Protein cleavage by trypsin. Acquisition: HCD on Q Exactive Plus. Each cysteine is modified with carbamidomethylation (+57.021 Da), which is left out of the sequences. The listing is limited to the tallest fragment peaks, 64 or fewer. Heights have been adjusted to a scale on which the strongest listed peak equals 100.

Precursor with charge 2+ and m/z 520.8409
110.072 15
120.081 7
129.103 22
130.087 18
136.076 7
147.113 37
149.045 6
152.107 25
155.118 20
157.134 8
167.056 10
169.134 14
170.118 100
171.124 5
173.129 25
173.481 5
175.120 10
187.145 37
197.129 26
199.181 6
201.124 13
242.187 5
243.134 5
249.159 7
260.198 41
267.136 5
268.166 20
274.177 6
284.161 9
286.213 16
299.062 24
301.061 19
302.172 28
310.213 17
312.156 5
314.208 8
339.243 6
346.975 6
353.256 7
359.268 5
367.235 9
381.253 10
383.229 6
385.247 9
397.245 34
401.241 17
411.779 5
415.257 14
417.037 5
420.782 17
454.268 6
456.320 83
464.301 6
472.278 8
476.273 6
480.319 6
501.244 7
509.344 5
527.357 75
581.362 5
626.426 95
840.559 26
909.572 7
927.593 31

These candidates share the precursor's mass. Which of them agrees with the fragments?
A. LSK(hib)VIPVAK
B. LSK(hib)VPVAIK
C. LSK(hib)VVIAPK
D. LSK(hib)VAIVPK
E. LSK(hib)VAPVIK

E
Match counts for b and y ions: 10 for A, 10 for B, 9 for C, 10 for D and 12 for E.

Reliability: 0.90
Assigned peaks:
  147.113 y1
  260.198 y2
  359.268 y3
  456.320 y4
  527.357 y5
  626.426 y6
  840.559 y7
  420.782 y7++
  927.593 y8
  464.301 y8++
  201.124 b2
  415.257 b3
  129.103 y1-H2O
  130.087 y1-NH3
  242.187 y2-H2O
  909.572 y8-H2O
  397.245 b3-H2O
  173.129 a2
  169.134 int(PV-CO)
  197.129 int(PV)
  268.166 int(VAP)
  274.177 int(SK(hib)-CO)
  284.161 int(SK(hib)-H2O)
  286.213 int(K(hib)V-CO)
  302.172 int(SK(hib))
  310.213 int(PVI)
  314.208 int(K(hib)V)
  367.235 int(VAPV)
  381.253 int(APVI)
  383.229 int(SK(hib)V-H2O)
  385.247 int(K(hib)VA)
  401.241 int(SK(hib)V)
  472.278 int(SK(hib)VA)